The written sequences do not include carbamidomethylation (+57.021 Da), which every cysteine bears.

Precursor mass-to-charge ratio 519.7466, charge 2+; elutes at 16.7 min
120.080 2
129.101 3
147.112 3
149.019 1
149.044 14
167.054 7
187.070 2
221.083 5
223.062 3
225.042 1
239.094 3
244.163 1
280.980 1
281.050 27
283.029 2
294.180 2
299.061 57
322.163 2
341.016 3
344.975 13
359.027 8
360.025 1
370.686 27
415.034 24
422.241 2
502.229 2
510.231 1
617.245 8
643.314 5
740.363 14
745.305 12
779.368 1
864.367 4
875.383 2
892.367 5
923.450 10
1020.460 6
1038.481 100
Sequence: DRETDQFK
Conf.: high
Mods: none
Molecular formula: C43H67N13O17
Intensity explained: 39%
Bond coverage: 5 of 7
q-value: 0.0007
Order taken from the database: R2-T4
Fragment matches: F immonium (120.08); y1-H2O (129.10); y1 (147.11); y2 (294.18); y3 (422.24); b4 (502.23); b5 (617.25); b6 (745.31); b7 (892.37); y7 (923.45); parent (1038.48)

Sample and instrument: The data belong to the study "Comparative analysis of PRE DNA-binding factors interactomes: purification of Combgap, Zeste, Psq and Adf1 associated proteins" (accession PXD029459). Species sampled: Drosophila melanogaster. Affinity purification coupled to mass spectrometry was used to identify proteins associated with four Polycomb Response Element DNA-binding factors (Combgap, Psq, Zeste and Adf1) in Drosophila. Nuclear extracts from S2 cells were immunoprecipitated with polyclonal antibodies against each factor or with non-immune rabbit IgG as a control, each in triplicate. Sample details: strain: S2 cells; material: nuclear extract; extract: immunoprecipitation eluate. Digestion was done with trypsin. Spectra were acquired on Orbitrap Fusion Lumos.